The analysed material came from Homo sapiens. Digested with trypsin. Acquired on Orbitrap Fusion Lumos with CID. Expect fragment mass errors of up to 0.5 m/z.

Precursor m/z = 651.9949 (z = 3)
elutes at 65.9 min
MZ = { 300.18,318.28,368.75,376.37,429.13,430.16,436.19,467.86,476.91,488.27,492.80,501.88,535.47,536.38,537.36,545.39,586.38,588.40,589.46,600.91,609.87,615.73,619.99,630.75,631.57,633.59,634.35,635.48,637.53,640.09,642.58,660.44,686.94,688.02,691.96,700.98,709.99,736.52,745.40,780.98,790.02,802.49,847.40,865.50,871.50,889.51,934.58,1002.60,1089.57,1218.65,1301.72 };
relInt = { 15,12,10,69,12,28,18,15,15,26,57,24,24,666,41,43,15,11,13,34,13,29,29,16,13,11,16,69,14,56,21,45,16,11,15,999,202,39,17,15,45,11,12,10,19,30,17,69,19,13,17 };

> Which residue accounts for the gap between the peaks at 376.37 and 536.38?
Measured gap 160.01 versus residue mass 160.03: a match to cysteine (C) with carbamidomethylation.

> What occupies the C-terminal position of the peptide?
Residue: lysine (K).

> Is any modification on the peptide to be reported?
Yes. Reportable: a TMT 6/10/11-plex tag on the N-terminus, carbamidomethylation on C4, carbamidomethylation on C12 and a TMT 6/10/11-plex tag on K13.

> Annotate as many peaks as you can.
ion	m/z
y1	376.37
b2	488.27
b7-H2O 2+	492.80
b7 2+	501.88
y2	536.38
y2 iso1	537.36
b8 2+	545.39
b9-H2O 2+	600.91
y3	635.48
b10 2+	660.44
b11-H2O 2+	700.98
b11 2+	709.99
y4	736.52
b6	889.51
b7	1002.60
b8	1089.57
b9	1218.65

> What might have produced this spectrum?
(tmt)-EEPC(cam)GSLSETVC(cam)K(tmt) (99%)